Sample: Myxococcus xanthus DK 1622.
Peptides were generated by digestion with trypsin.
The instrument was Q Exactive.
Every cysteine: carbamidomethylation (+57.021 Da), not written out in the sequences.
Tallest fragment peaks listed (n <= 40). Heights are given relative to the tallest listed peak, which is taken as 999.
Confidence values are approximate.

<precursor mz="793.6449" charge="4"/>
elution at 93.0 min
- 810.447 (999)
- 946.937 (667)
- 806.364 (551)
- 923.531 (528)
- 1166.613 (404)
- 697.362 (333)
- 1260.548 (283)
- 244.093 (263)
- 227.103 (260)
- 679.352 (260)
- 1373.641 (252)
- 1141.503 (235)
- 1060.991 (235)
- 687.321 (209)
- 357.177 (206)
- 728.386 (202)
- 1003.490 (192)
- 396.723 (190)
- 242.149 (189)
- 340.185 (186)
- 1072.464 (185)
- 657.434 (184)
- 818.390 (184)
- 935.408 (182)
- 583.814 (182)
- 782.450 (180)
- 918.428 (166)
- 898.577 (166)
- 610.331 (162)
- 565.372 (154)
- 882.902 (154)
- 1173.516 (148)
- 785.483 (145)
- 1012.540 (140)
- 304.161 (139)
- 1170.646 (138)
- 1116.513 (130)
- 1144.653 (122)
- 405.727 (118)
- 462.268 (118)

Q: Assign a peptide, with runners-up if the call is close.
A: RPEQVSLLQDLGAEYVLSTHEPEFEER (high)

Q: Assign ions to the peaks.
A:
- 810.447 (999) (b7+)
- 946.937 (667) (y16++)
- 806.364 (551) (y6+)
- 923.531 (528) (b8+)
- 1166.613 (404) (b10+)
- 697.362 (333) (b6+)
- 1260.548 (283) (y10+)
- 244.093 (263) (int QD)
- 227.103 (260) (int PE)
- 679.352 (260) (b6-H2O+)
- 1373.641 (252) (y11+)
- 1141.503 (235) (?)
- 1060.991 (235) (y18++)
- 687.321 (209) (y11++)
- 357.177 (206) (int EQV)
- 728.386 (202) (?)
- 1003.490 (192) (y17++)
- 396.723 (190) (b7-H2O++)
- 242.149 (189) (int LQ)
- 340.185 (186) (b6-H2O++)
- 1072.464 (185) (y8+)
- 657.434 (184) (?)
- 818.390 (184) (y13++)
- 935.408 (182) (y7+)
- 583.814 (182) (b10++)
- 782.450 (180) (a7+)
- 918.428 (166) (y15++)
- 898.577 (166) (?)
- 610.331 (162) (b5+)
- 565.372 (154) (?)
- 882.902 (154) (y14++)
- 1173.516 (148) (y9+)
- 785.483 (145) (?)
- 1012.540 (140) (?)
- 304.161 (139) (y2+)
- 1170.646 (138) (?)
- 1116.513 (130) (y19-NH3++)
- 1144.653 (122) (?)
- 405.727 (118) (b7++)
- 462.268 (118) (b8++)

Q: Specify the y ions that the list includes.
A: y2, y6, y7, y8, y9, y10, y11, y13, y14, y15, y16, y17 and y18.

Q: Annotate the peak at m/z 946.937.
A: Ion: y16++. m/z: 946.937. Corresponds to the last 16 residues (GAEYVLSTHEPEFEER), charge 2+.